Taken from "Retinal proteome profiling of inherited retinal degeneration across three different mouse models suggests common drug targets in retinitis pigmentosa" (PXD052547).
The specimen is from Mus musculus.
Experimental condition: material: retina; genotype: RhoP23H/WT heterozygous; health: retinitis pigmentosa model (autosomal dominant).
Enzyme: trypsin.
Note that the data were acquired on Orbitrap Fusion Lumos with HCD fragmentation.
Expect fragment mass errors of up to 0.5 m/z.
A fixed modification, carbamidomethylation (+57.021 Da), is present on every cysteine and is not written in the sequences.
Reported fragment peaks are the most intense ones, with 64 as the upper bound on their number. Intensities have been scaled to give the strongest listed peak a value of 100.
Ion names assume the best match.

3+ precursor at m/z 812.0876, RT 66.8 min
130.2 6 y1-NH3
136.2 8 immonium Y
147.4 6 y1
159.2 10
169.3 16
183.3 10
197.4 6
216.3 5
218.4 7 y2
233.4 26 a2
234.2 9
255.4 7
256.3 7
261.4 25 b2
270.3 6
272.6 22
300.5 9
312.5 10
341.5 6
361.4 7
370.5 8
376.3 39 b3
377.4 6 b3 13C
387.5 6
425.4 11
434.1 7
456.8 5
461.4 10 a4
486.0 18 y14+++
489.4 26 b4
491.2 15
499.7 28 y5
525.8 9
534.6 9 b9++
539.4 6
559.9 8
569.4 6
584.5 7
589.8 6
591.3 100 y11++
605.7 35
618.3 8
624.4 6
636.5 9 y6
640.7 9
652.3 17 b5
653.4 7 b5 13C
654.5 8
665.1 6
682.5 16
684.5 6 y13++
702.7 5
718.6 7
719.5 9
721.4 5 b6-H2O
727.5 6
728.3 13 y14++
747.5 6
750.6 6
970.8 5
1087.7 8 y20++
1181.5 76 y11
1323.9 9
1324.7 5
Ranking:
#1 M[+15.9949]LDLYSQISSVPIGYN[+0.9840]HPALAK (35%)
#2 M[+15.9949]LDLYSQISSVPIGYNHPALAK via the M+1 peak (15%)
The extra dalton could be deamidation or an isotope peak.